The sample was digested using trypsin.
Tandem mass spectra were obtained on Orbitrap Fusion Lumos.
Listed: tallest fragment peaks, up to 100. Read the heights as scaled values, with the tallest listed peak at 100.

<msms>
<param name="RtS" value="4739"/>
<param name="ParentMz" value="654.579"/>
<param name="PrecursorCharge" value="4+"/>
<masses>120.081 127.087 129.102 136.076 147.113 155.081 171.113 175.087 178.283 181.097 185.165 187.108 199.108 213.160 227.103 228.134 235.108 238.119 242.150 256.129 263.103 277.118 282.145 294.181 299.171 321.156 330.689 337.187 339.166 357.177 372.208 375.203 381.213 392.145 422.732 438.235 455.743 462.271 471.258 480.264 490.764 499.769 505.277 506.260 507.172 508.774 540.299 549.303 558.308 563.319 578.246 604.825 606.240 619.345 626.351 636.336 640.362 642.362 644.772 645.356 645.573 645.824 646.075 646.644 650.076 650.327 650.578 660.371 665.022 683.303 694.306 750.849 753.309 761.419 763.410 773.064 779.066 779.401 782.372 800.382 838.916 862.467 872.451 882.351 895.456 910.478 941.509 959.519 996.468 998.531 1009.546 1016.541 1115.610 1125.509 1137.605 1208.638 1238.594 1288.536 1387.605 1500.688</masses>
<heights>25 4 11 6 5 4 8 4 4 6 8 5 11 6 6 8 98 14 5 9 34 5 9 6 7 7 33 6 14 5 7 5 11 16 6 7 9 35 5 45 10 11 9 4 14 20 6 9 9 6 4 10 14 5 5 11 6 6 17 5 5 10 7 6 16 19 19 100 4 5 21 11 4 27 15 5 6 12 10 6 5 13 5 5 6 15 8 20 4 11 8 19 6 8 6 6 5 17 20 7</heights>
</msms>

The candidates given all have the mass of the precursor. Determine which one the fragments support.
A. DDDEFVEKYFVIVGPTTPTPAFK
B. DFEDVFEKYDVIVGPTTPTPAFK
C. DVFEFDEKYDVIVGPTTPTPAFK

B, namely DFEDVFEKYDVIVGPTTPTPAFK. How many b and y ions match? 22 for A, 28 for B and 24 for C.

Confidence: very strong, 99%
Peak annotations: 120.081 is immonium F, 127.087 is int. GP-CO, 129.102 is y1-H2O, 136.076 is immonium Y, 147.113 is y1, 155.081 is int. GP, 171.113 is int. PT-CO, 181.097 is int. PT-H2O, 185.165 is int. VI-CO, 199.108 is int. PT, 213.160 is int. VI, 235.108 is a2, 238.119 is int. GPT-H2O, 256.129 is int. GPT, 263.103 is b2, 277.118 is int. FE, 294.181 is y2, 330.689 is y6^2, 357.177 is int. GPTT, 372.208 is y7-H2O^2, 381.213 is y7^2, 392.145 is b3, 422.732 is y8-H2O^2, 462.271 is y4, 471.258 is y9-H2O^2, 480.264 is y9^2, 499.769 is y10-H2O^2, 506.260 is int. KYDV, 507.172 is b4, 508.774 is y10^2, 549.303 is y11-H2O^2, 558.308 is y11^2, 563.319 is y5, 578.246 is a5, 606.240 is b5, 642.362 is y6-H2O, 644.772 is b10^2, 650.076 is prec-H2O^4, 650.327 is prec-NH3^4, 650.578 is prec-NH3^4 isotope, 660.371 is y6, 694.306 is b11^2, 750.849 is b12^2, 753.309 is b6, 761.419 is y7, 800.382 is b13^2, 862.467 is y8, 882.351 is b7, 941.509 is y9-H2O, 959.519 is y9, 998.531 is y10-H2O, 1016.541 is y10, 1115.610 is y11, 1288.536 is b10, 1387.605 is b11, 1500.688 is b12